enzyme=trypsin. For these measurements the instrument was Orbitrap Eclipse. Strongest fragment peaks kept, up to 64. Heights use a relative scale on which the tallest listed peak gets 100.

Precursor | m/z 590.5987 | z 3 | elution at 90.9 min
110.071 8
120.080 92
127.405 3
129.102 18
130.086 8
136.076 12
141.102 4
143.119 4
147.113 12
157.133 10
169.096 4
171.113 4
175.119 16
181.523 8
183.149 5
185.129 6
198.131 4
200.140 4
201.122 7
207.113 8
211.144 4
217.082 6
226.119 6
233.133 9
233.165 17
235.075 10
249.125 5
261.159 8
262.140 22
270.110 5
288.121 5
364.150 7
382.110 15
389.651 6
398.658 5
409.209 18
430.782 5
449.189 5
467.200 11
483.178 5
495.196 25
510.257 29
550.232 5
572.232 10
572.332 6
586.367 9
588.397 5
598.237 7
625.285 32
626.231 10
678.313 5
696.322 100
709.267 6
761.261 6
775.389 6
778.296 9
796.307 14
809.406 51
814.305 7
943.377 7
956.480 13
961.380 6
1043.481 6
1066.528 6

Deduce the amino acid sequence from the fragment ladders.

For precursor m/z 590.5987 and charge 3+: neutral mass 1768.774 Da.

From the C-terminus, the y series, with water plus one proton (19.018) as its origin:
y1 147.113: +128.095 = K
y2 262.140: +115.027 = D
y3 409.209: +147.069 = F
y4 510.257: +101.048 = T
y5 625.285: +115.028 = D
y6 696.322: +71.037 = A
y7 809.406: +113.084 = L/I
y8 956.480: +147.074 = F
Delta mass, final y ion to intact peptide (MH+): 813.30 = an unassigned stretch

b series, read from the N-terminus, beginning at a proton (1.007):
b2 235.075: +234.068 = a gap, perhaps M(+15.99) + S
b3 382.110: +147.035 = M(+15.99)
b4 495.196: +113.086 = L/I
b5 626.231: +131.035 = M
b ion 961.380: +335.149 = an unassigned stretch

Across the two ladders, b 626.231 to the complement of y 956.480: 188.08 = a gap, perhaps G + M, or S + T

Putting the steps together: (234.068 Da)M[+15.9949]LM(188.08 Da)FLADTFDK. This is not a full sequence. L is written for L/I.

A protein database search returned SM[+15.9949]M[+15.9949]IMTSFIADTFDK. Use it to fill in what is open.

Gap 234.068 -> SM[+15.9949] (234.067)
Gap 188.08 -> TS (188.080)
Its calculated mass is 1768.772 Da, and the precursor gives 1768.774.

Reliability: secure, 99%
Labelled peaks: [(120.080, "imm(F)"), (129.102, "y1-H2O+"), (130.086, "y1-NH3+"), (147.113, "y1+"), (157.133, "IA-CO internal"), (185.129, "IA internal"), (217.082, "DT internal"), (233.165, "FI-CO internal"), (235.075, "b2+"), (249.125, "TF internal"), (261.159, "FI internal"), (262.140, "y2+"), (270.110, "ADT-H2O internal"), (288.121, "ADT internal"), (364.150, "DTF internal"), (382.110, "b3+"), (409.209, "y3+"), (467.200, "a4+"), (495.196, "b4+"), (510.257, "y4+"), (598.237, "a5+"), (625.285, "y5+"), (626.231, "b5+"), (678.313, "y6-H2O+"), (696.322, "y6+"), (709.267, "b6-H2O+"), (796.307, "b7-H2O+"), (809.406, "y7+"), (943.377, "b8-H2O+"), (956.480, "y8+"), (961.380, "b8+")]